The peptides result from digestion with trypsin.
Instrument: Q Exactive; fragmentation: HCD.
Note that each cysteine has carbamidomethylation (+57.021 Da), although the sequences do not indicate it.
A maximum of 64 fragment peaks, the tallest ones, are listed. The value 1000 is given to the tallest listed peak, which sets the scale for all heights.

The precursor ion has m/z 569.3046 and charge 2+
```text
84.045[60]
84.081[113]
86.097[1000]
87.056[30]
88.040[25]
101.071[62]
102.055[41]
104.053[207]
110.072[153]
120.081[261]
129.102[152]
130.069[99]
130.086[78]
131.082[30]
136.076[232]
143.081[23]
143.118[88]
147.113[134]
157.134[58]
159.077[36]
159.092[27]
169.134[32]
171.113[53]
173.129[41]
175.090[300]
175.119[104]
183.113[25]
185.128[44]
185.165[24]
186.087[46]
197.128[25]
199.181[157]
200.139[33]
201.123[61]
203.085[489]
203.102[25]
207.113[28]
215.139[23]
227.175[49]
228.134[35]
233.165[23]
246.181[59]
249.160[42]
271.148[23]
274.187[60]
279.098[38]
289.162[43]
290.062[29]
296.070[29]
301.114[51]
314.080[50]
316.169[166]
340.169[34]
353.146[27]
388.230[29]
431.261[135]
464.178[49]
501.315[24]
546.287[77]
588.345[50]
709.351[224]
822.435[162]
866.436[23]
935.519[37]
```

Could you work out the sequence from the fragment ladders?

Precursor (2+) at m/z 569.3046: neutral mass 1136.595 Da.

y ions read from the C-terminal end; the starting point is water plus a proton (19.018):
y1 147.113: +128.095 = K
y2 246.181: +99.068 = V
y4 431.261: +185.080 = a gap (could be A + N, or G + Q, in either order)
y5 546.287: +115.026 = D
y6 709.351: +163.064 = Y
y7 822.435: +113.084 = L/I
y8 935.519: +113.084 = L/I
Final y -> MH+: 202.08 = a gap (could be A + M, or T + T, in either order)

b ladder as read from the N-terminus, with a proton (1.007) as the base:
b2 203.085: +202.078 = a gap (could be A + M, or D + S, or T + T, in either order)
b3 316.169: +113.084 = L/I

From these steps alone: <gap 202.078>LLYD<gap 185.080>VK. Leu and Ile weigh the same, so both are written L.

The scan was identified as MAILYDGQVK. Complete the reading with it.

202.078: MA, 202.078 by calculation
185.080: GQ, 185.080 by calculation
Its calculated mass is 1136.590 Da, and the precursor gives 1136.595.

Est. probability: 99%
Fragment annotation: 147.113: y1, 246.181: y2, 431.261: y4, 546.287: y5, 709.351: y6, 822.435: y7, 935.519: y8, 203.085: b2, 316.169: b3, 129.102: y1-H2O, 130.086: y1-NH3, 175.090: a2, 157.134: int. AI-CO, 185.128: int. AI, 186.087: int. GQ, 199.181: int. IL-CO, 200.139: int. QV-CO, 227.175: int. IL, 228.134: int. QV, 279.098: int. YD, 301.114: int. DGQ, 464.178: int. YDGQ, 84.045: imm Q-NH3, 84.081: imm K-NH3, 86.097: imm L/I, 88.040: imm D, 101.071: imm Q, 104.053: imm M, 136.076: imm Y